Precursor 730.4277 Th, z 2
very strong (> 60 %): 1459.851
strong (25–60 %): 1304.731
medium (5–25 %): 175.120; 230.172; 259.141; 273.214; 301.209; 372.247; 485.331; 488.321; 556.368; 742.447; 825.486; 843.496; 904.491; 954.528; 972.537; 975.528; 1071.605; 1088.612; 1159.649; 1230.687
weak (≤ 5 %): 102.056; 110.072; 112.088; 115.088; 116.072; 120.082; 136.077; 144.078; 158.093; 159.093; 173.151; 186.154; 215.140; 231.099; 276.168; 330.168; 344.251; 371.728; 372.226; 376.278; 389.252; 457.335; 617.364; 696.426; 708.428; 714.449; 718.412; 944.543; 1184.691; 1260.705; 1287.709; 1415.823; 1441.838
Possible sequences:
1. (+229.16)-AALAWTEVLTR	confident, 99%
Modified residues: a TMT 6/10/11-plex tag on the N-terminus
Chemical formula: C64[13C]4H111N16[15N]O18
Calculated mass: 1458.8398 Da
Precursor mass error: +0.7 ppm
Explained intensity: 79%
Taxon: Cupriavidus necator
Residues whose order the peaks leave open: none
Annotation:
1459.851: precursor
230.172: tag ion
175.120: y1
556.368: b4
372.247: b2
301.209: b1
485.331: b3
972.537: b7
488.321: y4
1159.649: y10
975.528: y8
273.214: a1
954.528: b7-H2O
742.447: b5
1071.605: b8
1088.612: y9
843.496: b6
904.491: y7
259.141: y2-NH3
825.486: b6-H2O
159.093: imm(W)
344.251: a2
158.093: y1-NH3
718.412: y6
457.335: a3
714.449: a5
276.168: y2
102.056: imm(E)
389.252: y3
231.099: int. TE
1184.691: b9
372.226: y3-NH3
215.140: int. LT
112.088: imm(R-NH3)
617.364: y5
330.168: int. TEV
944.543: a7

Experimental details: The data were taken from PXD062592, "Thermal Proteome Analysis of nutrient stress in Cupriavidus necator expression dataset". The sample derives from Cupriavidus necator H16. Experimental condition: strain: H16; material: cells. The peptides result from digestion with trypsin. Data acquired on Q Exactive. Charge deconvolution was applied to those fragments whose charge was readable.